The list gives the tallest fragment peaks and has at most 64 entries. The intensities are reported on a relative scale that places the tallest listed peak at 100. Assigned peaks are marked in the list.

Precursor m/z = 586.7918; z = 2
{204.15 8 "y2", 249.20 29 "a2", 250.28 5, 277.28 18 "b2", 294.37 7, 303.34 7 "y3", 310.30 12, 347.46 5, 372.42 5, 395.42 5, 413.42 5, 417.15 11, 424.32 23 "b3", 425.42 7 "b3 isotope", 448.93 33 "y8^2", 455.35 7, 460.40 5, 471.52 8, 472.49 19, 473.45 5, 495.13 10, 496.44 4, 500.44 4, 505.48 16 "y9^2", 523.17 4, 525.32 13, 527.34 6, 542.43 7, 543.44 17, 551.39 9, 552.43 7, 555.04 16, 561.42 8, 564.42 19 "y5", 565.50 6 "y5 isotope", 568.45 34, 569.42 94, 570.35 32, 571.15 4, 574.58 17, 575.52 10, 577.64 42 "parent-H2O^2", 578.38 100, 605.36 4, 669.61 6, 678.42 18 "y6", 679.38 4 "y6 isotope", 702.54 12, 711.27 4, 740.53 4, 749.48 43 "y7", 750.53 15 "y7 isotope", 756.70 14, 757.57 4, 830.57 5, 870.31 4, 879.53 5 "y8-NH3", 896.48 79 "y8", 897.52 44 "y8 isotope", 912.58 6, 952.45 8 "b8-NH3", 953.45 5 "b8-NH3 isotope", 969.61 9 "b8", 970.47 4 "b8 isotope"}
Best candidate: YIM(+15.99)ANFNVGK
Certainty: firm, 99%
Alternative assignments: n/a
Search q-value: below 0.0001

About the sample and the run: Organisms in this study: Bathymodiolus thermophilus and Bathymodiolus azoricus. Experimental condition: material: gill tissue. Cleaved with trypsin. Fragment tolerance: 0.5 m/z.